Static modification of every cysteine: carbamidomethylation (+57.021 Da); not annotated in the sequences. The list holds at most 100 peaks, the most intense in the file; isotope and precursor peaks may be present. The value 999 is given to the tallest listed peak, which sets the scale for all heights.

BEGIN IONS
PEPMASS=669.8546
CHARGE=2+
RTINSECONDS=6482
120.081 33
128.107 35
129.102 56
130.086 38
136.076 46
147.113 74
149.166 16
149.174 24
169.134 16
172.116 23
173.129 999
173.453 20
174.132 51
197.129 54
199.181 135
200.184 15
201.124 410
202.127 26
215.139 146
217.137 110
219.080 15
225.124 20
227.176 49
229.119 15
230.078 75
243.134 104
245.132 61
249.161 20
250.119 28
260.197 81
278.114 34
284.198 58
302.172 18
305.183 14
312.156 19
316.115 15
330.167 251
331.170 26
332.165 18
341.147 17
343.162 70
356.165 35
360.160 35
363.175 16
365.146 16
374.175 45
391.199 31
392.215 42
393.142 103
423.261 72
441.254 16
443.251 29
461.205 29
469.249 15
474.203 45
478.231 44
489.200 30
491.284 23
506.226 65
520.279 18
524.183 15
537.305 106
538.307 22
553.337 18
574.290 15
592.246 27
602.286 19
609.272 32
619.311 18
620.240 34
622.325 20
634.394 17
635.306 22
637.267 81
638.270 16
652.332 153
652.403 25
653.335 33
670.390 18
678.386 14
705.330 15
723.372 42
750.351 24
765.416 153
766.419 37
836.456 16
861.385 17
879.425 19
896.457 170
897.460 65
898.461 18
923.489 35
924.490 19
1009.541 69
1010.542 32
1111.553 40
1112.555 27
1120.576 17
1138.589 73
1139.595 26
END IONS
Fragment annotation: 147.113 [y(1) +K]; 260.197 [y(2) +L]; 423.261 [y(3) +Y]; 537.305 [y(4) +N]; 652.332 [y(5) +D]; 765.416 [y(6) +I]; 896.457 [y(7) +M]; 1009.541 [y(8) +I]; 1138.589 [y(9) +E]; 201.124 [b(2) +SI]; 330.167 [b(3) +E]; 443.251 [b(4) +I]; 574.290 [b(5) +M]; 129.102 [y(1)-H2O]; 130.086 [y(1)-NH3]; 520.279 [y(4)-NH3]; 635.306 [y(5)-NH3]; 879.425 [y(7)-NH3]; 1120.576 [y(9)-H2O]; 312.156 [b(3)-H2O]; 173.129 [a(2)]; 302.172 [a(3)]; 215.139 [int. IE-CO]; 217.137 [int. IM-CO]; 225.124 [int. IE-H2O]; 229.119 [int. ID]; 230.078 [int. DN]; 243.134 [int. IE]; 245.132 [int. IM]; 250.119 [int. NY-CO]; 278.114 [int. NY]; 343.162 [int. IDN]; 356.165 [int. EIM-H2O]; 360.160 [int. MID]; 374.175 [int. EIM]; 391.199 [int. NYL]; 393.142 [int. DNY]; 474.203 [int. MIDN]; 506.226 [int. IDNY]; 136.076 [Y immonium]; 174.132 [a(2) 13C]; 202.127 [b(2) 13C]; 331.170 [b(3) 13C]; 538.307 [y(4) 13C]; 653.335 [y(5) 13C]; 766.419 [y(6) 13C]; 897.460 [y(7) 13C]; 898.461 [y(7) 13C2]; 1010.542 [y(8) 13C]; 1139.595 [y(9) 13C]
Sequences that fit:
#1 SIEIMIDNYLK (0.99)
Calculated mass: 1337.6901 Da | Precursor error: +3.4 ppm | Matched intensity: 75% | Backbone bonds with an ion: 9 of 10 | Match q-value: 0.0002

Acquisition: The specimen is from Fusobacterium nucleatum subsp. nucleatum ATCC 23726. Cleavage enzyme: trypsin. For these measurements the instrument was Orbitrap Fusion and fragmentation was done by HCD.